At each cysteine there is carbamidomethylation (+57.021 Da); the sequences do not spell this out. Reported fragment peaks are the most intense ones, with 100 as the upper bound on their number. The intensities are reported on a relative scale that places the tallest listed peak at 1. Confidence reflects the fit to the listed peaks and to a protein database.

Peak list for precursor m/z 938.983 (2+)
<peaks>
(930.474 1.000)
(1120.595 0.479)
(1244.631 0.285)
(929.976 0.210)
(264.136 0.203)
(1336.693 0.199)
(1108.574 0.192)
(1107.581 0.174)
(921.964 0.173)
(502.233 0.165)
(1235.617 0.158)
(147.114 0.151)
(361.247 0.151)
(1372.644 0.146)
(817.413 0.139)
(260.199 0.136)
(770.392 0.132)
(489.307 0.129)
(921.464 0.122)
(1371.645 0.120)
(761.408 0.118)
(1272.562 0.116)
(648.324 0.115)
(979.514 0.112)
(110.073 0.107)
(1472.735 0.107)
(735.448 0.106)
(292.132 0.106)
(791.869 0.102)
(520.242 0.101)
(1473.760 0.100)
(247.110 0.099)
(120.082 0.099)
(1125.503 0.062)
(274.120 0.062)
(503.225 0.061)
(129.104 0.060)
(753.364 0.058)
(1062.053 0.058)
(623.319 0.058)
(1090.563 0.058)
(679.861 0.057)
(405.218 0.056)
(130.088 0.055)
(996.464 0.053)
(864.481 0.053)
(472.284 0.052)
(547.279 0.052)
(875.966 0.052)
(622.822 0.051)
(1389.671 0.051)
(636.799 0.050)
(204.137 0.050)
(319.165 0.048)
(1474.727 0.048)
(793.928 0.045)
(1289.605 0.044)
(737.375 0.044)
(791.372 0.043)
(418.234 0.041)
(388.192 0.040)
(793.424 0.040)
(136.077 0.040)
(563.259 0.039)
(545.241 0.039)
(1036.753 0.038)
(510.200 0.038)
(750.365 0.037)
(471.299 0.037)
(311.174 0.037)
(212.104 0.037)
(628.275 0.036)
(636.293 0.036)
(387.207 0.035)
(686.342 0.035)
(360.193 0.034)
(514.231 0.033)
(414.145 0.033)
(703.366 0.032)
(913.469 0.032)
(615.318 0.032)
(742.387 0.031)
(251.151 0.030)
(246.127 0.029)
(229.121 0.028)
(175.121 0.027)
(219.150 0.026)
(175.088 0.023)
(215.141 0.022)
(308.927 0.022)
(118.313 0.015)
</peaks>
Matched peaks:
* 147.114 = y(1) +K
* 260.199 = y(2) +L
* 361.247 = y(3) +T
* 489.307 = y(4) +Q
* 735.448 = y(6) +FV
* 864.481 = y(7) +E
* 979.514 = y(8) +D
* 1107.581 = y(9) +Q
* 1244.631 = y(10) +H
* 622.822 = y(10)^2
* 1472.735 = y(12) +DL
* 793.424 = y(13)^2 +I
* 292.132 = b(2) +QY
* 405.218 = b(3) +I
* 520.242 = b(4) +D
* 770.392 = b(6) +LH
* 1289.605 = b(10)
* 129.104 = y(1)-H2O
* 130.088 = y(1)-NH3
* 471.299 = y(4)-H2O
* 472.284 = y(4)-NH3
* 1090.563 = y(9)-NH3
* 274.120 = b(2)-H2O
* 387.207 = b(3)-H2O
* 388.192 = b(3)-NH3
* 502.233 = b(4)-H2O
* 503.225 = b(4)-NH3
* 615.318 = b(5)-H2O
* 753.364 = b(6)-NH3
* 996.464 = b(8)-NH3
* 1125.503 = b(9)-NH3
* 563.259 = b(9)-NH3^2
* 1272.562 = b(10)-NH3
* 636.293 = b(10)-H2O^2
* 1371.645 = b(11)-NH3
* 264.136 = a(2)
* 929.976 = precursor-H2O^2
* 930.474 = precursor-NH3^2
* 215.141 = int. TL
* 229.121 = int. ID
* 251.151 = int. LH
* 510.200 = int. HQDE
* 110.073 = Imm-H
* 120.082 = Imm-F
* 136.077 = Imm-Y
* 623.319 = y(10)^2 M+1
* 636.799 = b(10)-H2O^2 M+1
* 793.928 = y(13)^2 M+1
* 1372.644 = b(11)-NH3 M+1
Proposed sequence: QYIDLHQDEFVQTLK
ID confidence: high
Modifications: none | Calculated monoisotopic mass: 1875.9367 Da | Protein match: Beta-Ala-His dipeptidase (CNDP1, Q96KN2) | Taxon: Homo sapiens | Order taken from the database: Q1-Y2

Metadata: Species sampled: Homo sapiens. Fragmentation = HCD.